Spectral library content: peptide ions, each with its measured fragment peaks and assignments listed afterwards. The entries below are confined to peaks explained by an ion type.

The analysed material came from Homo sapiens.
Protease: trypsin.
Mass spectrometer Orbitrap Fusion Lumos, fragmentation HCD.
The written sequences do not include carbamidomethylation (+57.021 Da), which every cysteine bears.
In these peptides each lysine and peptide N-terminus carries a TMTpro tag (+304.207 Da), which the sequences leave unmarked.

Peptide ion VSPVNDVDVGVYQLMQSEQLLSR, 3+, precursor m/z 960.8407
136.075 287 imm. Y
175.118 221 y1
187.107 108 int DV-CO
215.102 126 int DV
230.076 223 int ND
242.149 67 int QL
262.150 400 y2
272.123 90 int DVG
292.128 368 int YQ
330.129 87 int DVD
345.139 83 int QSE
371.191 75 int EQL
373.189 67 int QLM
375.234 227 y3
376.288 67 a1
404.282 586 b1
405.212 110 int YQL
426.197 191 int PVND
444.171 216 int NDVD
473.304 167 b2-H2O
488.318 194 y4
491.314 930 b2
616.376 245 y5
640.291 117 int PVNDVD
659.440 145 a4
687.435 993 b4
745.418 173 y6
801.477 312 b5
832.450 510 y7
916.504 922 b6
942.498 100 y8-H2O
943.483 171 y8-NH3
1015.571 286 b7
1091.548 999 y9
1130.598 883 b8
1187.607 69 y10-NH3
1204.631 674 y10
1229.667 283 b9
1286.689 335 b10
1314.679 65 y11-H2O
1315.666 176 y11-NH3
1332.690 421 y11
1385.756 194 b11
1478.731 63 y12-NH3
1495.754 683 y12
1594.822 104 y13
1651.842 328 y14
1865.935 63 y16
Estimated probability: 99%

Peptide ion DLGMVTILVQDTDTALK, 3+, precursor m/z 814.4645
305.214 427 tag ion
420.241 108 b1
451.319 999 y1
533.324 67 b2
564.403 647 y2
590.346 288 b3
635.440 299 y3
721.386 755 b4
736.487 227 y4
820.454 446 b5
851.514 125 y5
903.491 824 b6-H2O
921.502 653 b6
952.559 123 y6
1016.575 286 b7-H2O
1034.585 429 b7
1049.578 69 y7-H2O
1067.588 147 y7
1147.668 390 b8
1178.618 66 y8-NH3
1195.646 110 y8
1246.736 155 b9
Estimated probability: 99%

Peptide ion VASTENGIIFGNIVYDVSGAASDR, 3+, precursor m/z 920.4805
120.080 94 imm. F
172.071 60 int NG
175.119 240 y1
233.164 52 int IF-CO
261.159 52 int IF
285.155 73 int NGI
305.214 38 tag ion
319.139 108 int FGN
377.177 62 y3
404.283 175 b1
432.223 90 int IFGN
448.214 73 y4
475.319 164 b2
519.251 38 y5
544.341 38 b3-H2O
562.351 118 b3
576.272 129 y6
645.388 81 b4-H2O
663.304 195 y7
663.399 131 b4
762.372 416 y8
792.441 256 b5
877.399 203 y9
906.483 151 b6
945.494 75 b7-H2O
963.504 999 b7
1040.461 469 y10
1048.593 123 a8
1059.563 78 b8-NH3
1076.588 485 b8
1139.529 586 y11
1172.648 32 b9-NH3
1189.671 191 b9
1252.614 86 y12
1366.655 93 y13
1406.651 35 y14-NH3
1423.677 221 y14
1553.722 41 y15-NH3
1570.745 218 y15
1683.839 88 y16
Estimated probability: 90%

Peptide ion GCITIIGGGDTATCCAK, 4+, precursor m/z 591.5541
262.085 70 int TC
287.098 135 int GGGD
305.214 102 tag ion
331.125 50 int GGDT
341.698 52 y3²⁺
362.236 98 b1
421.713 100 y4²⁺
451.320 951 y1
494.272 65 a2
522.267 730 b2
522.357 757 y2
607.356 107 a3
635.351 416 b3
682.388 690 y3
708.404 50 a4
718.388 979 b4-H2O
736.398 999 b4
821.488 99 a5
831.472 194 b5-H2O
842.419 430 y4
849.482 636 b5
943.466 395 y5
962.567 137 b6
1014.503 150 y6
1019.586 57 b7
Estimated probability: 99%